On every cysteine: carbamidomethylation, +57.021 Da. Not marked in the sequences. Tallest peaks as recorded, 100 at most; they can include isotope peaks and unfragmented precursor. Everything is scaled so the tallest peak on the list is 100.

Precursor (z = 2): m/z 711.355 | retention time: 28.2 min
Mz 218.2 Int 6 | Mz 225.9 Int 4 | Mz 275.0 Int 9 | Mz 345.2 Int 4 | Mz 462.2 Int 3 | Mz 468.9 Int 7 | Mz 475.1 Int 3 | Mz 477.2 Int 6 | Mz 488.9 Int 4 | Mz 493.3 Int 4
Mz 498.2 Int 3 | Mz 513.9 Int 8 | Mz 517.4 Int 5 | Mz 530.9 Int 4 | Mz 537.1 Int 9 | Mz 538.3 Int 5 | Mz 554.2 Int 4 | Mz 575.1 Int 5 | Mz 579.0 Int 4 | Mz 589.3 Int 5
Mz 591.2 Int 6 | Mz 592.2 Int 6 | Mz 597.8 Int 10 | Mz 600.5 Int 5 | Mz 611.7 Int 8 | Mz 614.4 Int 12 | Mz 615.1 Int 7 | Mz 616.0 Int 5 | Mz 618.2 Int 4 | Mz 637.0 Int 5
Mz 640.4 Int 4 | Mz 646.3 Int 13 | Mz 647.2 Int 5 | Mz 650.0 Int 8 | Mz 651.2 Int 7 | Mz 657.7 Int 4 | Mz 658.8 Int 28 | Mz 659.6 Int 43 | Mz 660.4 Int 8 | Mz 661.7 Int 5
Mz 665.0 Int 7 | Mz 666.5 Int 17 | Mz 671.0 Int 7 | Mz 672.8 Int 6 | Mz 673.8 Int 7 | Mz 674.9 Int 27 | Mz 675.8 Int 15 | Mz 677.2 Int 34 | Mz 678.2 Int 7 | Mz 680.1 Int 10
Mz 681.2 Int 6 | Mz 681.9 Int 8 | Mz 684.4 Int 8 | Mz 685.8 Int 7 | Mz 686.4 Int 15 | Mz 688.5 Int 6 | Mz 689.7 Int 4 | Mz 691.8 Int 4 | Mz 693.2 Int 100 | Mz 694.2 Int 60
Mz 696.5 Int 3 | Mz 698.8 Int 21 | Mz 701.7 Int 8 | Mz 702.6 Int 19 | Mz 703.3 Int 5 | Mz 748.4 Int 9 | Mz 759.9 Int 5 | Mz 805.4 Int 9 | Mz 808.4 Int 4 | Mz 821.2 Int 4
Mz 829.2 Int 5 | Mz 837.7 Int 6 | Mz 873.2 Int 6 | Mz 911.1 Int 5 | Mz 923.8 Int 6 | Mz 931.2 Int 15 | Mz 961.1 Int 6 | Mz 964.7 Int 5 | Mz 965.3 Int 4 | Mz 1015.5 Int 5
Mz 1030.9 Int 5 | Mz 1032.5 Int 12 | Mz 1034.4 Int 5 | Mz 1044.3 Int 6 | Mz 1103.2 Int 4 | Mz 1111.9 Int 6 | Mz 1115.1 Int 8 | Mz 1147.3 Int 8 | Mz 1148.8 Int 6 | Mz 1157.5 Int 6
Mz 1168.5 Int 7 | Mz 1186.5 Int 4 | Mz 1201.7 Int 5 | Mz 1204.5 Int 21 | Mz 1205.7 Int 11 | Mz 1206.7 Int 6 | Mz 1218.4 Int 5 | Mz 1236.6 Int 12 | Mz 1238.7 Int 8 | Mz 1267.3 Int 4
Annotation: -
Peptide candidates: no peptide assigned
Precursor neutral mass: 1420.695 Da

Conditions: Enzyme: trypsin. The technique used to fragment the peptides was CID. Fragment m/z values are accurate only to about 0.5.